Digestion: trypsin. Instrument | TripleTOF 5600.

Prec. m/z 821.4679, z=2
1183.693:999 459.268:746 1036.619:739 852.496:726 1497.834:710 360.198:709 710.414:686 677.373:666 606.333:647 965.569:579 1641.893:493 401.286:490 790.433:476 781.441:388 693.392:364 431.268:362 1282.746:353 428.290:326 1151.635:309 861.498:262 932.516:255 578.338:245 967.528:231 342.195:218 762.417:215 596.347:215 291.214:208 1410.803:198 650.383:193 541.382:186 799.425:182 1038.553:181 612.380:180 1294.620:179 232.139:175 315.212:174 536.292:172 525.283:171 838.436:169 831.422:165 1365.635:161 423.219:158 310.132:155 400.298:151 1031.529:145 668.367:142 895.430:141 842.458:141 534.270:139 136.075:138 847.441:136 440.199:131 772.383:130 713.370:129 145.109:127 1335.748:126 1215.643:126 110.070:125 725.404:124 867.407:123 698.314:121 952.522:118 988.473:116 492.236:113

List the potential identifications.
[iTRAQ4plex]-SQVFAIAAPPDLLR (confident)

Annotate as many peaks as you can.
145.109 [tag ion] | 232.139 [b1] | 342.195 [b2-H2O] | 360.198 [b2] | 401.286 [y3] | 423.219 [internal PPDL] | 431.268 [a3] | 459.268 [b3] | 578.338 [a4] | 596.347 [y5-NH3] | 606.333 [b4] | 677.373 [b5] | 693.392 [y6-NH3] | 710.414 [y6] | 781.441 [y7] | 852.496 [y8] | 861.498 [b7] | 932.516 [b8] | 965.569 [y9] | 1036.619 [y10] | 1183.693 [y11] | 1282.746 [y12] | 1410.803 [y13]

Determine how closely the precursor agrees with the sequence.
With a calculated m/z of 821.4759, the error comes to -9.7 ppm.

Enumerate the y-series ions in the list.
y3, y6, y7, y8, y9, y10, y11, y12 and y13.

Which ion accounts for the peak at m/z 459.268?
The m/z 459.268 peak is b3, meaning the first 3 residues (SQV), charge 1+.